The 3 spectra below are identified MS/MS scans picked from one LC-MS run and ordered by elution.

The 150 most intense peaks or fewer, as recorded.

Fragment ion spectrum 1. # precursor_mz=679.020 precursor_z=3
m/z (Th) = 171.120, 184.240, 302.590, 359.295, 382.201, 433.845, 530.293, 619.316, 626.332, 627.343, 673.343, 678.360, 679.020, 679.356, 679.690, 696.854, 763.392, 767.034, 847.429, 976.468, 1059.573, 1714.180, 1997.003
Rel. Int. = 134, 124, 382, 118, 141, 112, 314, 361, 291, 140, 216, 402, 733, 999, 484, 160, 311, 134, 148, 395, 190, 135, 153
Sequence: RFSLDVEEPAKHSNHLR
Assignment confidence: 0.90
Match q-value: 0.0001; Source protein: Nephrocystin 3-like N-terminal domain-containing protein (ASPBRDRAFT_162737, A0A1L9U5M6); Precursor neutral mass: 2034.038 Da
Ion assignments: 382.20 -> y(6)++ | 530.29 -> y(9)++ | 619.32 -> b(5) | 626.33 -> y(5) | 673.34 -> parent-NH3+++ | 679.02 -> parent+++ | 679.36 -> parent+++ 13C | 679.69 -> parent+++ 13C2 | 696.85 -> b(12)-NH3++ | 763.39 -> y(6) | 847.43 -> b(7) | 976.47 -> b(8) | 1059.57 -> y(9)

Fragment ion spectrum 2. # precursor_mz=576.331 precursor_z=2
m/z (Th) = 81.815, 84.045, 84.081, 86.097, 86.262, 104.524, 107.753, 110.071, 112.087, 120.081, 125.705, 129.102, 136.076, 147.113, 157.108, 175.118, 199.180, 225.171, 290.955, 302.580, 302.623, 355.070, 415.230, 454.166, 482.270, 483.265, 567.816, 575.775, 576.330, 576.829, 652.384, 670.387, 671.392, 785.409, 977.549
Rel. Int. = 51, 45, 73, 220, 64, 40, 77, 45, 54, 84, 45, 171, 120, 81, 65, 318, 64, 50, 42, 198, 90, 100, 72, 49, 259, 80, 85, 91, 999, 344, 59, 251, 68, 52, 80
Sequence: RLPDGIPLDR
Assignment confidence: 0.90
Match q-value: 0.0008; Source protein: Uncharacterized protein (ASPBRDRAFT_193969, A0A1L9UUE7); Precursor neutral mass: 1150.647 Da
Ion assignments: 86.10 -> immonium L/I | 112.09 -> immonium R-NH3 | 157.11 -> y(1)-H2O | 175.12 -> y(1) | 482.27 -> b(4) | 483.27 -> y(4)-NH3 | 567.82 -> parent-NH3++ | 576.33 -> parent++ | 576.83 -> parent++ 13C | 652.38 -> b(6) | 670.39 -> y(6) | 671.39 -> y(6) 13C | 785.41 -> y(7) | 977.55 -> b(9)

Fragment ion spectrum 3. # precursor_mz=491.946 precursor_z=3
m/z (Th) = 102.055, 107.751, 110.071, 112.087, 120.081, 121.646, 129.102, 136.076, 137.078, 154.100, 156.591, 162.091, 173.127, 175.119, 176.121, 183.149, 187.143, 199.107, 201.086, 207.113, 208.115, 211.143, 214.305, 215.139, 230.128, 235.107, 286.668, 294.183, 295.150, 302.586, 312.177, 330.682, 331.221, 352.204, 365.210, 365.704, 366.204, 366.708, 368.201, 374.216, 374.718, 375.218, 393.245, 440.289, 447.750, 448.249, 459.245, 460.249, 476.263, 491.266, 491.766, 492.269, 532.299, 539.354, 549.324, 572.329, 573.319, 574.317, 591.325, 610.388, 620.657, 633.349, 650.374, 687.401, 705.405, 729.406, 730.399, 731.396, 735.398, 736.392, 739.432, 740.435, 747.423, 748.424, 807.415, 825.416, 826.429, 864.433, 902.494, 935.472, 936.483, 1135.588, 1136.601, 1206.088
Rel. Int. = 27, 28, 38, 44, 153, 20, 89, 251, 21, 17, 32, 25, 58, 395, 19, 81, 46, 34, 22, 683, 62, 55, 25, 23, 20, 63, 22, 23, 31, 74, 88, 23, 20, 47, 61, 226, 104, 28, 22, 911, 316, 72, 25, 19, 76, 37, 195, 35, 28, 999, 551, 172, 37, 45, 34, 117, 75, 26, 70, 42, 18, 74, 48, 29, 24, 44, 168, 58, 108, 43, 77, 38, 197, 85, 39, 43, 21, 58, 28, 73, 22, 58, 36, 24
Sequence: KPITVAEYLFHR
Assignment confidence: 0.99
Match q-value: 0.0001; Source protein: Pyruvate decarboxylase (ASPBRDRAFT_116396, A0A1L9UWP5); Precursor neutral mass: 1472.816 Da
Ion assignments: 102.06 -> immonium E | 110.07 -> immonium H | 112.09 -> immonium R-NH3 | 120.08 -> immonium F | 136.08 -> immonium Y | 137.08 -> immonium Y 13C | 156.59 -> y(2)++ | 175.12 -> y(1) | 176.12 -> y(1) 13C | 230.13 -> y(3)++ | 286.67 -> y(4)++ | 295.15 -> y(2)-NH3 | 312.18 -> y(2) | 368.20 -> y(5)++ | 440.29 -> b(4) | 459.25 -> y(3) | 460.25 -> y(3) 13C | 539.35 -> b(5) | 572.33 -> y(4) | 573.32 -> b(10)-NH3++ | 610.39 -> b(6) | 735.40 -> y(5) | 739.43 -> b(7) | 740.44 -> b(7) 13C | 864.43 -> y(6) | 902.49 -> b(8) | 935.47 -> y(7) | 936.48 -> y(7) 13C | 1135.59 -> y(9) | 1136.60 -> y(9) 13C

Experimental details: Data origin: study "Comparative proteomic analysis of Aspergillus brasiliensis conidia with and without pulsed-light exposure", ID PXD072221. Sample: Aspergillus brasiliensis CBS 101740. Proteins were subjected to digestion with trypsin. Note that the instrument was Q Exactive HF.